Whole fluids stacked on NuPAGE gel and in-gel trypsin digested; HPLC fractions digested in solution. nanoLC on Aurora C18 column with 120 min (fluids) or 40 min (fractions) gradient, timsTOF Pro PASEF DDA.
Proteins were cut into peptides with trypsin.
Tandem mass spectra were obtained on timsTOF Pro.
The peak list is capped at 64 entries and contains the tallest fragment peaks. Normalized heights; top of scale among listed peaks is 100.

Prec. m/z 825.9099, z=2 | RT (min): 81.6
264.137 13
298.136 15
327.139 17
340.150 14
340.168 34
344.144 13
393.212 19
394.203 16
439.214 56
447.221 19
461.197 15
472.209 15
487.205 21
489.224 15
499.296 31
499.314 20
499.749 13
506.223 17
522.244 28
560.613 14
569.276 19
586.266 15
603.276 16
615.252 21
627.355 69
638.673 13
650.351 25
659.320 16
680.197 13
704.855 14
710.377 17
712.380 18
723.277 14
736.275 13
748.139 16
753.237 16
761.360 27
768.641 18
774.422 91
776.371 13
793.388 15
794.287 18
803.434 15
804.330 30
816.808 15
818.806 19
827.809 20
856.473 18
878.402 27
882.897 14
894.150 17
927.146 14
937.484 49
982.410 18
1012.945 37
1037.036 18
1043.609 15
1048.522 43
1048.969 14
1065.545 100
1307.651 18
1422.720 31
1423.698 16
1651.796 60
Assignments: 499.296 y4 | 627.355 y5 +Q | 774.422 y6 +F | 937.484 y7 +Y | 1065.545 y8 +Q | 344.144 b3 +EVD | 586.266 b5 +LE | 1048.522 y8-NH3 | 439.214 b4-H2O
Match: EVDLEQYFQNPLR, 0.99
Mods: none
Calculated mass: 1649.8049 Da
Precursor mass error: +0.2 ppm
Matched intensity: 31%
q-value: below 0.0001
Precursor neutral mass: 1649.805 Da